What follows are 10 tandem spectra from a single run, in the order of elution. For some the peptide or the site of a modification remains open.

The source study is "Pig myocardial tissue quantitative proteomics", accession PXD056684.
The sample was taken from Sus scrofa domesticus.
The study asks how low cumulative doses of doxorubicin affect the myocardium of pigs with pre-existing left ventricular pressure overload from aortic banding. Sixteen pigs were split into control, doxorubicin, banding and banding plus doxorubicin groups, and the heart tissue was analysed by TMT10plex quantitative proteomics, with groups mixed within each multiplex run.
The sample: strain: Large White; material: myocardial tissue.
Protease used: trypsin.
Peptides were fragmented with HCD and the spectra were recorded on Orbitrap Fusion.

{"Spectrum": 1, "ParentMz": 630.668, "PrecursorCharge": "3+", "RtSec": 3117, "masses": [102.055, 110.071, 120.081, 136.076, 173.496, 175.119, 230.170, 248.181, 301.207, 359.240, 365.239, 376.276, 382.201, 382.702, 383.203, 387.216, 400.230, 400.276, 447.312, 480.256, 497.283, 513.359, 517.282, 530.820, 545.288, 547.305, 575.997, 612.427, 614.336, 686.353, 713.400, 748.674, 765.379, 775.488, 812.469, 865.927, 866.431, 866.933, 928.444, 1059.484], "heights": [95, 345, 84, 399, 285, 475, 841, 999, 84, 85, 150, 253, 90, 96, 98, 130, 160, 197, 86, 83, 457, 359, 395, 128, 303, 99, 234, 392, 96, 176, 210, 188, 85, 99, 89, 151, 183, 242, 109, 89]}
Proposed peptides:
- [+229.1629]-ASEPVVMGDREEALR with an M+2 precursor, probability 0.99
Calculated monoisotopic mass: 1886.9723 Da; Matched intensity: 32%; Bonds covered: 8 of 14
Marked peaks: 230.170 -> whole tag, 175.119 -> y1, 517.282 -> b3, 713.400 -> b5, 686.353 -> y12 2+, 387.216 -> y6 2+, 928.444 -> y8-NH3, 614.336 -> b4, 102.055 -> immonium E, 1059.484 -> y9-NH3, 812.469 -> b6, 359.240 -> y3, 765.379 -> b12 2+, 301.207 -> b1

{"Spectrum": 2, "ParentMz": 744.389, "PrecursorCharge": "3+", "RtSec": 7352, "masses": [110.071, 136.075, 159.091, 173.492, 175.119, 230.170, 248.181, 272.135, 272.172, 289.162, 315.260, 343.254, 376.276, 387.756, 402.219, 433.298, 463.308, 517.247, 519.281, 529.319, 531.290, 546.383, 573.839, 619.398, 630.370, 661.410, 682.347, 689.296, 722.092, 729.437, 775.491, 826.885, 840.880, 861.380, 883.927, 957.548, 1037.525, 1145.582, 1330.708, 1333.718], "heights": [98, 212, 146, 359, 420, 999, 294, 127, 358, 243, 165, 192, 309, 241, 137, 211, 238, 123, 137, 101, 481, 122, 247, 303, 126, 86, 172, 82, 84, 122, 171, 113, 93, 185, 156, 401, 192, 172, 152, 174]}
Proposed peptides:
- [+229.1629]-GTMYWTDSGLDK[+229.1629]IER with an M+1 precursor, probability 0.70
Marked peaks: 230.170 -> whole tag, 175.119 -> y1, 573.839 -> y8 2+, 387.756 -> y4 2+, 136.075 -> immonium Y, 682.347 -> b4, 159.091 -> immonium W, 519.281 -> b3

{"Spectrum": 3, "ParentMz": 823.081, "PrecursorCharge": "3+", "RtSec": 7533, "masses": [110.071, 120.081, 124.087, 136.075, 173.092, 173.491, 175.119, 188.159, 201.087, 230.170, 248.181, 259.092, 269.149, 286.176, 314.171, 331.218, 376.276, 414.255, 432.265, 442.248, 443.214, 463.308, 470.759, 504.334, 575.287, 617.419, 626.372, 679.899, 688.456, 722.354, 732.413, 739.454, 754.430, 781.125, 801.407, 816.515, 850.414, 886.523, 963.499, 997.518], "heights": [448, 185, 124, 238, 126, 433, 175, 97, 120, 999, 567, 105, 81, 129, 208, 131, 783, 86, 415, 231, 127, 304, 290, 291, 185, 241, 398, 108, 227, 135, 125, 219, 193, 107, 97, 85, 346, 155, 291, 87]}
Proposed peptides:
- [+229.1629]-TTPPQQDM[+15.9949]DGTYFLYSK[+229.1629] with an M+1 precursor, probability 0.99
Calculated monoisotopic mass: 2465.2190 Da; Matched intensity: 43%; Bonds covered: 9 of 16
Marked peaks: 230.170 -> whole tag, 376.276 -> y1, 432.265 -> b2, 626.372 -> b4, 463.308 -> y2, 136.075 -> immonium Y, 739.454 -> y4, 754.430 -> b5, 120.081 -> immonium F, 886.523 -> y5, 331.218 -> b1, 997.518 -> b7, 414.255 -> b2-H2O

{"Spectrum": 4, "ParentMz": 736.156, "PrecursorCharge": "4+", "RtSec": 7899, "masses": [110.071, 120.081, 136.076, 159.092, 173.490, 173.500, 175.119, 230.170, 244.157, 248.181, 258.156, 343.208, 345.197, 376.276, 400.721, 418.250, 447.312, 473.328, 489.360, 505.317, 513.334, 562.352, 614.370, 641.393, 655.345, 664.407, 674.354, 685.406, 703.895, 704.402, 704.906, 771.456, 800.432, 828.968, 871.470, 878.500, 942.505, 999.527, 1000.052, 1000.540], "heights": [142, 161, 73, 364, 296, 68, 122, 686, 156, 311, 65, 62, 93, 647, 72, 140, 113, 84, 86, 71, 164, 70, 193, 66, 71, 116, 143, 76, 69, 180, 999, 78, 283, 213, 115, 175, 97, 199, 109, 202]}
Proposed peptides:
- [+229.1629]-TSPVADAAGWVDVDK[+229.1629]DTLQHK[+229.1629] with an M+1 precursor, probability 0.99
Calculated monoisotopic mass: 2939.5961 Da; Matched intensity: 52%; Bonds covered: 14 of 20
Marked peaks: 230.170 -> whole tag, 376.276 -> y1, 159.092 -> immonium W, 800.432 -> b6, 828.968 -> y10 2+, 999.527 -> b9, 614.370 -> b4, 878.500 -> y11 2+, 513.334 -> y2, 110.071 -> immonium H, 418.250 -> b2, 664.407 -> y7 2+, 871.470 -> b7, 1000.052 -> y13 2+, 942.505 -> b8, 771.456 -> y9 2+, 685.406 -> b5, 641.393 -> y3

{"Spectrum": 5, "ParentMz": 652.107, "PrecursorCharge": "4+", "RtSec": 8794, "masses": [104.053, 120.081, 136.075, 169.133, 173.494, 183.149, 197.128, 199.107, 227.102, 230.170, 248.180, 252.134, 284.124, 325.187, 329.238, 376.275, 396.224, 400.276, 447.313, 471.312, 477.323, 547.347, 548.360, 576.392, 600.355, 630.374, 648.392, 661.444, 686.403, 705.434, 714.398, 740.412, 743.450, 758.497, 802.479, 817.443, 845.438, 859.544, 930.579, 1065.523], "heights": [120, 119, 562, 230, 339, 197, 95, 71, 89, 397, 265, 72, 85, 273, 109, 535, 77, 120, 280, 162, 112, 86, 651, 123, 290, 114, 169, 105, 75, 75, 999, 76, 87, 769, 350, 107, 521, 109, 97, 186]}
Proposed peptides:
- [+229.1629]-VAAENMYGVGEPVQATPITAK[+229.1629] with an M+1 precursor, probability 0.99
Calculated monoisotopic mass: 2603.4035 Da; Matched intensity: 77%; Bonds covered: 14 of 20
Marked peaks: 714.398 -> b5, 758.497 -> y5, 548.360 -> y3, 136.075 -> immonium Y, 376.275 -> y1, 845.438 -> b6, 230.170 -> whole tag, 600.355 -> b4, 447.313 -> y2, 325.187 -> int. PVQ, 169.133 -> int. PV-CO, 1065.523 -> b8, 471.312 -> b3, 104.053 -> immonium M, 400.276 -> b2, 329.238 -> b1, 859.544 -> y6, 817.443 -> a6, 661.444 -> y4, 930.579 -> y7, 197.128 -> int. PV, 227.102 -> int. EP, 284.124 -> int. GEP, 396.224 -> int. PVQA, 686.403 -> a5, 199.107 -> int. TP

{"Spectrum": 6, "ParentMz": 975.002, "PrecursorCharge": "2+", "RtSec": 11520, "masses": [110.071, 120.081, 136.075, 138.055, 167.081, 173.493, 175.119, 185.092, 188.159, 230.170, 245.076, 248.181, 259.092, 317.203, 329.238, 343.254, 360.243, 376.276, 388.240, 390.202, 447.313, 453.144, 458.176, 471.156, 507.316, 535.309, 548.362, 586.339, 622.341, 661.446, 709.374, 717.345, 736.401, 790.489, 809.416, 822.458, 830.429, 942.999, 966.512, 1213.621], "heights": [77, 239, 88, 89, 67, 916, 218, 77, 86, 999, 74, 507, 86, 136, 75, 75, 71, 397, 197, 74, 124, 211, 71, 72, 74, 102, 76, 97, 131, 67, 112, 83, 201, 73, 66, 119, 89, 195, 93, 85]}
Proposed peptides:
- [+229.1629]-SAFSSLFGGEPLSYTR with an M+1 precursor, probability 0.99
Calculated monoisotopic mass: 1946.9941 Da; Matched intensity: 40%; Bonds covered: 8 of 15
Marked peaks: 230.170 -> whole tag, 120.081 -> immonium F, 175.119 -> y1, 736.401 -> y6, 388.240 -> b2, 317.203 -> b1, 622.341 -> b4, 822.458 -> b6, 709.374 -> b5, 535.309 -> b3, 136.075 -> immonium Y, 507.316 -> a3, 360.243 -> a2

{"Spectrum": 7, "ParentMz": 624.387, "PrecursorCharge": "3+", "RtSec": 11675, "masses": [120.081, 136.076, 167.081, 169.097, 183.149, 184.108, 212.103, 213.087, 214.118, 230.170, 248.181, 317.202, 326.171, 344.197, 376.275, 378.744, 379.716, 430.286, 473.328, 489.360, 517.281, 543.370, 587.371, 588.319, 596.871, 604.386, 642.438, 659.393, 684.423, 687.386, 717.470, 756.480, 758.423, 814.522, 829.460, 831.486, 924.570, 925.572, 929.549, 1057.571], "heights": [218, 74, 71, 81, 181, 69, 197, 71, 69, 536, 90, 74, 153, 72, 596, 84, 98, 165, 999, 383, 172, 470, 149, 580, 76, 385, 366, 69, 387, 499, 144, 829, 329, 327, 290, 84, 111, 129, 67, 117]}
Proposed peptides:
- [+229.1629]-SLLVNPALFPNPK[+229.1629] with an M+3 precursor, probability 0.99
Calculated monoisotopic mass: 1867.1337 Da; Matched intensity: 56%; Bonds covered: 11 of 12
Marked peaks: 473.328 -> y2, 756.480 -> b5, 376.275 -> y1, 230.170 -> whole tag, 543.370 -> b3, 684.423 -> y4, 642.438 -> b4, 120.081 -> immonium F, 212.103 -> int. NP, 430.286 -> b2, 587.371 -> y3, 925.572 -> b7 iso1, 924.570 -> b7, 831.486 -> y5, 169.097 -> int. PA, 317.202 -> b1, 184.108 -> int. NP-CO, 214.118 -> int. VN

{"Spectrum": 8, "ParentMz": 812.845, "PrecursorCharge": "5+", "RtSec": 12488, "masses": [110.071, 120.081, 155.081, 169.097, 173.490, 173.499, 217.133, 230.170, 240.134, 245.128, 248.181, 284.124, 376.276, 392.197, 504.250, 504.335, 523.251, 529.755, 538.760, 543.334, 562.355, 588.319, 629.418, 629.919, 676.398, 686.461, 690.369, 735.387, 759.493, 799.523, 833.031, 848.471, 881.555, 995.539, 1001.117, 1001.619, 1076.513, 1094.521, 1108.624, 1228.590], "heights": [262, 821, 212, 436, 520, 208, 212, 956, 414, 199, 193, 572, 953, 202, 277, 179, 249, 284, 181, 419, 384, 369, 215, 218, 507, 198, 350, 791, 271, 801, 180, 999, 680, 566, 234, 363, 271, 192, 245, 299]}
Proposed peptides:
- [+229.1629]-DVVM[+15.9949]TDTSIAEEPAAPGEPAAPFFITK[+229.1629]PVVQK[+229.1629] with an M+1 precursor, probability 0.90
Calculated monoisotopic mass: 4058.1895 Da; Matched intensity: 54%; Bonds covered: 11 of 31
Marked peaks: 230.170 -> whole tag, 376.276 -> y1, 120.081 -> immonium F, 799.523 -> y5, 881.555 -> y11 2+, 284.124 -> int. PGE, 543.334 -> b3, 240.134 -> int. PAA, 1001.619 -> y14 2+ iso1, 690.369 -> b4, 759.493 -> y9 2+, 1076.513 -> b8-H2O, 523.251 -> int. PAAPGE, 1001.117 -> y14 2+, 629.919 -> y7 2+ iso1, 629.418 -> y7 2+, 392.197 -> int. PFF, 1094.521 -> b8, 833.031 -> y10 2+, 504.335 -> y2

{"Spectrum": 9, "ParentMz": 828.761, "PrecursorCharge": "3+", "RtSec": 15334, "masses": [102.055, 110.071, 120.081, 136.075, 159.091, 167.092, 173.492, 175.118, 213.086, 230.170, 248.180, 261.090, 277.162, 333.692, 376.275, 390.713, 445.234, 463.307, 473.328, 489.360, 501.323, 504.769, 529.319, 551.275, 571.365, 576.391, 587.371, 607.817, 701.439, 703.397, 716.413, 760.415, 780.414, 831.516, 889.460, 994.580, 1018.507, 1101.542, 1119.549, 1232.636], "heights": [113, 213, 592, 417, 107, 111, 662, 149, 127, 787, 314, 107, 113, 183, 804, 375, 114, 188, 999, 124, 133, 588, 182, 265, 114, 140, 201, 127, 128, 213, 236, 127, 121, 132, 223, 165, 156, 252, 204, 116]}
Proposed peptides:
- [+229.1629]-GITW[+15.9949]GEETLMEYLENPK[+229.1629], probability 0.90
Calculated monoisotopic mass: 2483.2660 Da; Matched intensity: 50%; Bonds covered: 11 of 16
Marked peaks: 473.328 -> y2, 376.275 -> y1, 230.170 -> whole tag, 136.075 -> immonium Y, 1101.542 -> b8-H2O, 716.413 -> y4, 889.460 -> b6, 703.397 -> b4, 1119.549 -> b8, 587.371 -> y3, 1018.507 -> b7, 501.323 -> b3, 760.415 -> b5, 1232.636 -> b9, 102.055 -> immonium E, 159.091 -> immonium W, 261.090 -> int. ME

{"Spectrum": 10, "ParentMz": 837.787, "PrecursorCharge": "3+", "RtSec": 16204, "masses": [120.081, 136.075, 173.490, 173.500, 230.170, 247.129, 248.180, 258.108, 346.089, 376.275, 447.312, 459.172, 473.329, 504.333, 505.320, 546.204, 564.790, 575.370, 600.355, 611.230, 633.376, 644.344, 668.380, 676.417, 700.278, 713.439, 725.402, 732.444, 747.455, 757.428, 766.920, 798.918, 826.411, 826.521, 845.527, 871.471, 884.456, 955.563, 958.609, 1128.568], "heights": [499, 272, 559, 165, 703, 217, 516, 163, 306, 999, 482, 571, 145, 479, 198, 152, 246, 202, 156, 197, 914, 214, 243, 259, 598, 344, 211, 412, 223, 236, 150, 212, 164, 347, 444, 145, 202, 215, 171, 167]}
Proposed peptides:
- [+229.1629]-AK[+100.0160]DINQEVYNFLATAGAK[+229.1629], probability 0.85
Calculated monoisotopic mass: 2510.3422 Da; Matched intensity: 40%; Bonds covered: 11 of 17
Marked peaks: 376.275 -> y1, 230.170 -> whole tag, 120.081 -> immonium F, 447.312 -> y2, 504.333 -> y3, 136.075 -> immonium Y, 676.417 -> y5, 564.790 -> b7 2+, 757.428 -> b4, 747.455 -> y6, 644.344 -> b3, 575.370 -> y4, 1128.568 -> b7, 826.411 -> b11 2+, 871.471 -> b5